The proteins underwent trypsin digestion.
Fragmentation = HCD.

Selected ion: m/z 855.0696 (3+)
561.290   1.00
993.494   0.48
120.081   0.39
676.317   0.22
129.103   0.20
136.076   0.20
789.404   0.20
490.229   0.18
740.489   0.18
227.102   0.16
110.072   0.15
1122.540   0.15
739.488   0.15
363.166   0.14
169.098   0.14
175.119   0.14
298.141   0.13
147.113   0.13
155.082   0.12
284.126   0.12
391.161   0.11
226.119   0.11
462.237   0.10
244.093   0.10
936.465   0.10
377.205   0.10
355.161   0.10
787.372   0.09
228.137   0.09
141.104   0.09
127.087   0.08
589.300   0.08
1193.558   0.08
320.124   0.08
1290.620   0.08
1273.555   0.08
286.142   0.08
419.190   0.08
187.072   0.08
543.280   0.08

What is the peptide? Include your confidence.
ADGFVVQTGDPEGPAEGFIDPSTEK
Confidence in the match: almost certain

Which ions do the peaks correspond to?
147.11 y1+ +K | 377.21 y3+ +TE | 561.29 y5+ +PS | 676.32 y6+ +D | 789.40 y7+ +I | 936.47 y8+ +F | 993.49 y9+ +G | 1122.54 y10+ +E | 1193.56 y11+ +A | 1290.62 y12+ +P | 787.37 y15++ +PEG | 187.07 b2+ +AD | 244.09 b3+ +G | 391.16 b4+ +F | 490.23 b5+ +V | 589.30 b6+ +V | 1273.56 b13+ | 129.10 y1-H2O+ | 543.28 y5-H2O+ | 363.17 a4+ | 462.24 a5+ | 127.09 GP-CO internal | 141.10 PA-CO internal | 155.08 GP internal | 169.10 PA internal | 226.12 GPA internal | 227.10 PE internal | 228.14 VQ internal | 284.13 PEG internal | 286.14 PST internal | 298.14 PAE internal | 320.12 DGF internal | 355.16 EGPA internal | 120.08 Imm-F

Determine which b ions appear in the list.
b2, b3, b4, b5, b6 and b13.

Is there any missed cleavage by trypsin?
The peptide contains none.

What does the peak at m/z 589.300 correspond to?
It is b6+ at m/z 589.300: the first 6 residues (ADGFVV), charge 1+.

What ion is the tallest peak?
For m/z 561.290, the assignment is y5+: the last 5 residues (PSTEK), charge 1+.